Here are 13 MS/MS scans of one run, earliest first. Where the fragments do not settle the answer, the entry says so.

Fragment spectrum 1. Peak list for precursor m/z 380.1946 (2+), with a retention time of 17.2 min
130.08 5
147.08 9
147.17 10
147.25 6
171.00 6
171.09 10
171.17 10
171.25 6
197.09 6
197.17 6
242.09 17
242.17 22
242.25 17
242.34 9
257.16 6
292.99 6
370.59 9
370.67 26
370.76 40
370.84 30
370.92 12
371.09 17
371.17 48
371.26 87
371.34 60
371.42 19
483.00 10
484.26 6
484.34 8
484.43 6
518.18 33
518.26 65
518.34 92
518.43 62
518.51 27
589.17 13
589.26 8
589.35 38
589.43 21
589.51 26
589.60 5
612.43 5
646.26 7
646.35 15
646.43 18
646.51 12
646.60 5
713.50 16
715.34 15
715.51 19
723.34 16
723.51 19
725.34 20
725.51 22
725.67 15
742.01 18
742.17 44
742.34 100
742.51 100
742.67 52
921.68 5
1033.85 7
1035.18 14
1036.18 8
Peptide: LGAPGC[Carbamidomethyl]GK
Confidence: low, 55%
Fragment ions: 130.08 = y1-NH3; 147.17 = y1; 171.09 = b2; 242.17 = b3; 371.26 = p-H2O++; 518.34 = y5; 589.35 = y6; 646.43 = y7

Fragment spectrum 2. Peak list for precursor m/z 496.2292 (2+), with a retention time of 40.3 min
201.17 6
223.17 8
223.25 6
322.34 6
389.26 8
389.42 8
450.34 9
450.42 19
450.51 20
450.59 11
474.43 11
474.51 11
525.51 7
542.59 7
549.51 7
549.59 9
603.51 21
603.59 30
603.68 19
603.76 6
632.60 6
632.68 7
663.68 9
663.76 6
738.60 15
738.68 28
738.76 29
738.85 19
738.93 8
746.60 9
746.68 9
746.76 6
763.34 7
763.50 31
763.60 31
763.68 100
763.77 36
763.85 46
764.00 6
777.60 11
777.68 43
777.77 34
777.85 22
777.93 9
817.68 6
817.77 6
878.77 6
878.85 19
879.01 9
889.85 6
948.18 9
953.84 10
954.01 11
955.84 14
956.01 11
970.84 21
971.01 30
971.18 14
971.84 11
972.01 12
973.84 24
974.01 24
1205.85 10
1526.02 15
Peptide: DLC[Carbamidomethyl]EEVAR
Confidence: medium, 65%
Fragment ions: 389.42 = b3; 474.51 = y4; 603.59 = y5; 746.60 = b6; 763.68 = y6; 817.77 = b7

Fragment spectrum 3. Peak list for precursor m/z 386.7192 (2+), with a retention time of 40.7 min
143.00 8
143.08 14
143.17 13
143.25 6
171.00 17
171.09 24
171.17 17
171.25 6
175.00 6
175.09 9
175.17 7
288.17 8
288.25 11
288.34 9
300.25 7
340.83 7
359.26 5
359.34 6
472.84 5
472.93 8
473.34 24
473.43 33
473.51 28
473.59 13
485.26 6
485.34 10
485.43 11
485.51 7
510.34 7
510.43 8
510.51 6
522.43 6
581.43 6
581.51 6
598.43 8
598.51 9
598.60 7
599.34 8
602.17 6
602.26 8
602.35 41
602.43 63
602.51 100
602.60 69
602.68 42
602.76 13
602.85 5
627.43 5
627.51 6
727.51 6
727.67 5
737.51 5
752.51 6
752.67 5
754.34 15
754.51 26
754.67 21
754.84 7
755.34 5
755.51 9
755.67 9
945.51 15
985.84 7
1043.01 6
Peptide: GLENALR
Confidence: medium, 70%
Fragment ions: 143.08 = a2; 171.09 = b2; 175.09 = y1; 288.25 = y2; 300.25 = b3; 359.34 = y3; 473.43 = y4; 485.43 = b5; 581.43 = b6-NH3; 598.51 = b6; 602.51 = y5

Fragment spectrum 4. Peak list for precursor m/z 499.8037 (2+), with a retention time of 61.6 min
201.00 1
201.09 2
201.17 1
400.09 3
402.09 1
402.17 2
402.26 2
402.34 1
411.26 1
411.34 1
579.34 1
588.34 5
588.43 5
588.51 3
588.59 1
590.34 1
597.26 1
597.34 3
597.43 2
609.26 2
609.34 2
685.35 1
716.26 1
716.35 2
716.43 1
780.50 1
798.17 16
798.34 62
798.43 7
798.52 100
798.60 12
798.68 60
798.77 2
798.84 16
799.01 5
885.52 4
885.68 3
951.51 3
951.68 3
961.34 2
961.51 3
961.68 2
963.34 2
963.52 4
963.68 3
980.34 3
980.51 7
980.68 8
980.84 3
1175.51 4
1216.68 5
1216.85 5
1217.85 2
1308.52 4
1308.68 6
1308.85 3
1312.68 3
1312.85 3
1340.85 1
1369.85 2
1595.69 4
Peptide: ISPISVINR
Confidence: fairly high, 90%
Fragment ions: 201.17 = b2; 402.17 = y3; 411.26 = b4; 579.34 = b6-H2O; 588.43 = y5; 597.34 = b6; 798.52 = y7; 885.52 = y8

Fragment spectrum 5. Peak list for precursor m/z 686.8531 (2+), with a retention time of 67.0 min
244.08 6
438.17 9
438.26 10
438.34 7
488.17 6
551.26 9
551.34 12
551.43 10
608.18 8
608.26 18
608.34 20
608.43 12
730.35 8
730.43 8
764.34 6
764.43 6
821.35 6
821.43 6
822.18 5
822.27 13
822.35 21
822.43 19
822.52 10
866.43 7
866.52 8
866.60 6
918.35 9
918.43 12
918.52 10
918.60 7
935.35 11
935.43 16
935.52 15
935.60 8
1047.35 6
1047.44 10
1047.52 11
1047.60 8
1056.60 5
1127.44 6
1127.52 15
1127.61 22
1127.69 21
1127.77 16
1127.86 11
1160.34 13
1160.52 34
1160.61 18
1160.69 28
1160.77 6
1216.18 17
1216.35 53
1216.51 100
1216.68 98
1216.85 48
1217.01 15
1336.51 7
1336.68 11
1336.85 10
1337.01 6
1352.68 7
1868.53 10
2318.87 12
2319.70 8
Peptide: LVIESTGFYTDK
Confidence: medium, 75%
Fragment ions: 244.08 = y2-H2O; 438.26 = b4-NH3; 730.43 = y6; 918.43 = y8; 1047.52 = y9; 1160.52 = y10

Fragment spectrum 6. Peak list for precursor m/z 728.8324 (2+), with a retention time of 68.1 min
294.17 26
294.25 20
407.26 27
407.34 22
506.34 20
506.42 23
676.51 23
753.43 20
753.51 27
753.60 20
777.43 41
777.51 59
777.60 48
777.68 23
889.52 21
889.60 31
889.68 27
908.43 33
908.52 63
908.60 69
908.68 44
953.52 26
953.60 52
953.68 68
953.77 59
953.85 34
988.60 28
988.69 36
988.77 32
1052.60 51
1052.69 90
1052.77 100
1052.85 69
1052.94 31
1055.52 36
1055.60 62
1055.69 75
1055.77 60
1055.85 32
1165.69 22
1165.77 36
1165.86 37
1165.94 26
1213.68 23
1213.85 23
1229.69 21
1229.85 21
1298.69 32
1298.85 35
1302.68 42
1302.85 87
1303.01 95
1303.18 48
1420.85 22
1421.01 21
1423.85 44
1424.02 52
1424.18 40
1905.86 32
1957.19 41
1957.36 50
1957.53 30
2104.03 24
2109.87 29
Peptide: TGN[Deamidated]GAFMTTIEDAK
Confidence: low, 55%
Fragment ions: 676.51 = y6; 753.51 = a8; 777.51 = y7; 908.60 = y8; 1055.69 = y9; 1165.69 = y11-H2O; 1298.85 = y12

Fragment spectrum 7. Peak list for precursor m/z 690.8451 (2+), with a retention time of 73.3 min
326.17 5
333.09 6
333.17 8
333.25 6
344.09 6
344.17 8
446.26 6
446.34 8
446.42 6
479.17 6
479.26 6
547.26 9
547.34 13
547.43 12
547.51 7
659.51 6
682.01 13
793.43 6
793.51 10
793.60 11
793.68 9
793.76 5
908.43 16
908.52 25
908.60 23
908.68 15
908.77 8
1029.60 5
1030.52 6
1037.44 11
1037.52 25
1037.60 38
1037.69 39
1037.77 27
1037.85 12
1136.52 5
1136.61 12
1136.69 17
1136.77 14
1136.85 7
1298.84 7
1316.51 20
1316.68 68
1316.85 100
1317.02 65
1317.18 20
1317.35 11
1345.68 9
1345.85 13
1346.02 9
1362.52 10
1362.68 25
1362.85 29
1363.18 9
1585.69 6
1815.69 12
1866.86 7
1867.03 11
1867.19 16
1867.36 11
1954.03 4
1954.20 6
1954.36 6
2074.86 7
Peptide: M[Oxidation]PVEDVFTITGR
Confidence: fairly high, 90%
Fragment ions: 326.17 = b3-H2O; 333.17 = y3; 344.17 = b3; 446.34 = y4; 547.34 = y5; 659.51 = a6; 682.01 = p-H2O++; 793.60 = y7; 908.52 = y8; 1030.52 = b9-H2O; 1037.69 = y9; 1136.69 = y10

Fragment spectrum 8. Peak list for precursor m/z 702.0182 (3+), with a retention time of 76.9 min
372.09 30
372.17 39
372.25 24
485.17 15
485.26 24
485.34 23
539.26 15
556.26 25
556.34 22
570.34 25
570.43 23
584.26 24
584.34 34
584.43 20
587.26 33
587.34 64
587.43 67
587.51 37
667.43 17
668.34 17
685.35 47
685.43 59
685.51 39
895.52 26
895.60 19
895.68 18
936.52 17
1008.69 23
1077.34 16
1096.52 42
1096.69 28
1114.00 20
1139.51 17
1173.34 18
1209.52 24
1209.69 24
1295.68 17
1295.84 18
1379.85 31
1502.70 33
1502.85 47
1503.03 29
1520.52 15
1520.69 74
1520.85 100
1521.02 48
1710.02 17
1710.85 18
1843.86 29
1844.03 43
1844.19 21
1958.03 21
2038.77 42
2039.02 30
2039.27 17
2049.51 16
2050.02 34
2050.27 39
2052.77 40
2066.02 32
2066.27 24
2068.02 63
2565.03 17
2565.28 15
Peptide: LENNITPIIC[Carbamidomethyl]C[Carbamidomethyl]GETLQTK
Confidence: fairly high, 90%
Fragment ions: 556.34 = a5; 584.34 = b5; 667.43 = b6-H2O; 668.34 = b6-NH3; 685.43 = b6; 895.52 = b8; 936.52 = y8; 1008.69 = b9; 1096.52 = y9; 1209.52 = y10; 1520.85 = y13; 1843.86 = y16-H2O; 1958.03 = b17

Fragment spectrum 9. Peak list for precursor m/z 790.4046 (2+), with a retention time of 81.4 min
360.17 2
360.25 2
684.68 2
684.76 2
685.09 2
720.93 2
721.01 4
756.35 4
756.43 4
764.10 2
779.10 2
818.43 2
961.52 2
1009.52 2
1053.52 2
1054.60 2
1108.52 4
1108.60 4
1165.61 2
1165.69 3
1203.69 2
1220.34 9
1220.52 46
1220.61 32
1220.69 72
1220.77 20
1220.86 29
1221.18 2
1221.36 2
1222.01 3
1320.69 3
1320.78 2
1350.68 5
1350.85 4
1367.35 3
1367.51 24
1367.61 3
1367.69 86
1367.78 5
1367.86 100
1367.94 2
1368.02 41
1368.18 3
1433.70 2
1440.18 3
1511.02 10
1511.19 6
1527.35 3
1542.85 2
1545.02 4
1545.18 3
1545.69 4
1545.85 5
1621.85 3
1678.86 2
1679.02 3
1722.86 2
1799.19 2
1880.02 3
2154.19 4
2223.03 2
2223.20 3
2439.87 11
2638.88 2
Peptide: IVFPNNDEYLDIK
Confidence: low, 50%
Fragment ions: 360.25 = b3; 684.76 = y11++; 1009.52 = y8; 1203.69 = y10-NH3; 1220.69 = y10; 1320.69 = b11; 1350.68 = y11-NH3; 1367.86 = y11; 1433.70 = b12

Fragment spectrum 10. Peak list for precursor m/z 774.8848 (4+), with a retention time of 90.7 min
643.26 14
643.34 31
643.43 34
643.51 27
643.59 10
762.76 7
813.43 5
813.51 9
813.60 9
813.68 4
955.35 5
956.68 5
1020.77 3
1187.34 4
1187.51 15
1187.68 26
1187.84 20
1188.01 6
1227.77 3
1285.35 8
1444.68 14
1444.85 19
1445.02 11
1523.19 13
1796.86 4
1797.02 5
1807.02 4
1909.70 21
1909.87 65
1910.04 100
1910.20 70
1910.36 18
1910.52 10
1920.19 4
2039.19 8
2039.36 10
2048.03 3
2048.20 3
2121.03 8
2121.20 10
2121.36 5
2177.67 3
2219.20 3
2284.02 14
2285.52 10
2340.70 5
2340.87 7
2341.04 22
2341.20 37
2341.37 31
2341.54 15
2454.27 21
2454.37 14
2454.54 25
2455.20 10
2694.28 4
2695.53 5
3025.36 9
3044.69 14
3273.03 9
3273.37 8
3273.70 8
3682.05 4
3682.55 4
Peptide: [Carbamidomethyl]-DYTGHGIGLALHEDPYIPNYGIPNTGVR
Confidence: very low, 30%
Fragment ions: 643.43 = y6; 813.51 = y8; 955.35 = b17++; 1187.68 = y11; 1227.77 = b22++; 1797.02 = b16; 1910.04 = b17; 2121.20 = b19; 2284.02 = b20; 2341.20 = b21; 2454.54 = b22

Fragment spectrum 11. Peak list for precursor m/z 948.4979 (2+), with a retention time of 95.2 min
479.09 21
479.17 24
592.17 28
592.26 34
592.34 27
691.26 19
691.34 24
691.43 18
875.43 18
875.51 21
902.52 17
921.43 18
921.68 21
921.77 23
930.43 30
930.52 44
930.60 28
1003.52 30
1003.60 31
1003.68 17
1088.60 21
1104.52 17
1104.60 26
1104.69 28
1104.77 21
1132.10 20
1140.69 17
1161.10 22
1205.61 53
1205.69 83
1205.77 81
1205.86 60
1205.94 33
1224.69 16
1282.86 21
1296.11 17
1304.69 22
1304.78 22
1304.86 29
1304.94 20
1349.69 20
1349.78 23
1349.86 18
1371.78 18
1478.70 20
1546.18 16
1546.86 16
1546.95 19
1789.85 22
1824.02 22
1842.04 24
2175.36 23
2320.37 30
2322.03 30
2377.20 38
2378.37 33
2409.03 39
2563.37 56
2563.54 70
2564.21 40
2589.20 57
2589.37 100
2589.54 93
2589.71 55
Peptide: [Carbamidomethyl]-YEELVTTTEILETGIK
Confidence: very low, 25%
Alternative assignments: YE[Carbamidomethyl]ELVTTTEILETGIK, very low, 10%
Fragment ions under the best match: 479.17 = b3; 592.26 = b4; 691.34 = b5; 875.51 = b7-H2O; 902.52 = y8; 1003.60 = y9; 1104.69 = y10; 1205.69 = y11; 1304.86 = y12; 1349.78 = b11; 1478.70 = b12; 1546.95 = y14

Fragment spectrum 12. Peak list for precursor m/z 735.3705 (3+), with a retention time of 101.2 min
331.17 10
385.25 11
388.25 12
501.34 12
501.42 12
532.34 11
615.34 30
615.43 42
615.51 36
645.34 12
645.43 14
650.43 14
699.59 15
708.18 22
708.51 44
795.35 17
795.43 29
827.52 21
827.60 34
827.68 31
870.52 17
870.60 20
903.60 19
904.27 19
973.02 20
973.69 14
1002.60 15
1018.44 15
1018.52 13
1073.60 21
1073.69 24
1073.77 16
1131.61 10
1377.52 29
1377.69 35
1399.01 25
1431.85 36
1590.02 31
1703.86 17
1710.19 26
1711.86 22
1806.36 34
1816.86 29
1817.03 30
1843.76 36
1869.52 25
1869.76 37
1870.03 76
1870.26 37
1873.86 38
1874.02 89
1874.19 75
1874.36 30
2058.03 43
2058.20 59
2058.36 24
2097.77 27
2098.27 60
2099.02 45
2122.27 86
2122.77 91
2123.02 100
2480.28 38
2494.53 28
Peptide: KAIEN[Deamidated]GC[Carbamidomethyl]DEIDMVLNIGALK
Confidence: fairly high, 85%
Fragment ions: 331.17 = y3; 388.25 = y4; 501.34 = y5; 615.43 = y6; 795.43 = b14++; 827.60 = y8; 973.02 = b18++; 1018.44 = b9; 1073.69 = y10; 1131.61 = b10; 1377.69 = b12; 1590.02 = b14; 1703.86 = b15; 1817.03 = b16; 1874.02 = b17; 2058.20 = b19

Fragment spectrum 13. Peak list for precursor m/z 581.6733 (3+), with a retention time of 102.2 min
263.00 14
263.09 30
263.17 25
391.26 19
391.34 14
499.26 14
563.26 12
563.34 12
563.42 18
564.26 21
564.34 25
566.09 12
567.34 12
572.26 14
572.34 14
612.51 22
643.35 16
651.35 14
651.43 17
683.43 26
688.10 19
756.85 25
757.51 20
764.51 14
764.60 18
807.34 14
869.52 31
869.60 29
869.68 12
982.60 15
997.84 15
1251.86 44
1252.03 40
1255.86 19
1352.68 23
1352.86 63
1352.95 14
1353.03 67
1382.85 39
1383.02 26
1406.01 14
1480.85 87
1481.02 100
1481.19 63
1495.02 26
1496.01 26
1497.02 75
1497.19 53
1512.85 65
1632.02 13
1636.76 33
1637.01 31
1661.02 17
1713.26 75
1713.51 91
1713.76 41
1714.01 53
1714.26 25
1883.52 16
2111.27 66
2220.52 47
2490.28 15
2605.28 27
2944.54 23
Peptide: no reliable match

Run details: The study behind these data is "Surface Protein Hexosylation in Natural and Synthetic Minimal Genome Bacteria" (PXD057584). Species listed for the study: Mycoplasmoides genitalium G37 and Mycoplasma mycoides subsp. capri str. GM12. The sample: strain: JCVI-Syn3A; material: membrane-enriched cell fraction; genotype: synthetic minimal genome; medium: SP4 medium with 3 mg/mL maltose; time: stationary phase; extract: trypsin/Lys-C digest, C18 cleanup. Digestion: trypsin. Measurements were performed with LTQ Orbitrap Velos Pro as the instrument. Fragment tolerance: 0.5 m/z.